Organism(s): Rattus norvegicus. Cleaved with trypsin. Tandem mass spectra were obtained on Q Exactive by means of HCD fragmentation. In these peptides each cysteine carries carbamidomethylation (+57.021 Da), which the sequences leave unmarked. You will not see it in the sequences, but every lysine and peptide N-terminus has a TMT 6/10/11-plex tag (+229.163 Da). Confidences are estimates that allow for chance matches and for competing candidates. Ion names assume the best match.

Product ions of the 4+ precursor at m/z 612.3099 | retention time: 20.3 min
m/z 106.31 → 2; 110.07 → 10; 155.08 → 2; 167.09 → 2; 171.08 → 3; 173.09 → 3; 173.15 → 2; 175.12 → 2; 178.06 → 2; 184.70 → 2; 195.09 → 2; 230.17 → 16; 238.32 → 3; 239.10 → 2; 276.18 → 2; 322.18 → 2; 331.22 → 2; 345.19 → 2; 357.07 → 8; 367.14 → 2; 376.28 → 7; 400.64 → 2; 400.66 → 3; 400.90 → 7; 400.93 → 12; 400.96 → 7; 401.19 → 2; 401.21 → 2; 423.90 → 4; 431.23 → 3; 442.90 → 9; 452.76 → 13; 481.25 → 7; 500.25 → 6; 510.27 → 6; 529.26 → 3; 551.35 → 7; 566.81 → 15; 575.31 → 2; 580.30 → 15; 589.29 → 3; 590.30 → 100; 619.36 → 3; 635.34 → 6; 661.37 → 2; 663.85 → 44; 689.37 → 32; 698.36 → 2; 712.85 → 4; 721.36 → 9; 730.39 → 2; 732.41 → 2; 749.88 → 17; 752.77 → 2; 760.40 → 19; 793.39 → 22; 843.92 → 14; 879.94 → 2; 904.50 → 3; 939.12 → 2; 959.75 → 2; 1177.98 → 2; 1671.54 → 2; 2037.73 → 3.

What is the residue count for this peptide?
Peptide length = 19 residues.

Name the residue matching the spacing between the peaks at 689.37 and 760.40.
The spacing comes out at 71.03. That corresponds to alanine (A), residue mass 71.04.

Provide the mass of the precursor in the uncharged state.
Using (m/z − 1.00728) × 4, the mass is 2445.210 Da.

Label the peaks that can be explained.
376.28 [y1 +K] | 619.36 [y3 +NE] | 904.50 [y5 +RE] | 452.76 [y5²⁺] | 510.27 [y6²⁺ +D] | 566.81 [y7²⁺ +I] | 635.34 [y8²⁺ +H] | 423.90 [y8³⁺] | 663.85 [y9²⁺ +G] | 442.90 [y9³⁺] | 721.36 [y10²⁺ +N[+0.9840]] | 481.25 [y10³⁺] | 749.88 [y11²⁺ +G] | 500.25 [y11³⁺] | 793.39 [y12²⁺ +S] | 529.26 [y12³⁺] | 843.92 [y13²⁺ +T] | 331.22 [b1 +T] | 590.30 [b4 +GSD] | 689.37 [b5 +V] | 760.40 [b6 +A] | 730.39 [y4-H2O] | 712.85 [y10-NH3²⁺] | 661.37 [a5] | 732.41 [a6] | 155.08 [internal-AT-H2O] | 167.09 [internal-GH-CO] | 173.09 [internal-AT] | 195.09 [internal-GH] | 367.14 [internal-GN[+0.9840]GH] | 110.07 [imm(H)] | 230.17 [intact tag]

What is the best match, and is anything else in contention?
TGSDVATSGN[+0.9840]GHIDRENEK (0.99)

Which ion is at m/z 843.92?
The m/z 843.92 peak is y13²⁺, meaning the last 13 residues (TSGNGHIDRENEK), charge 2+.

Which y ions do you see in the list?
y1, y3, y5, y6, y7, y8, y9, y10, y11, y12 and y13.

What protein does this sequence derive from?
A-kinase anchoring protein 17A (Akap17a, F1MAF2), residues 525 to 543.

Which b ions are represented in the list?
b1, b4, b5 and b6.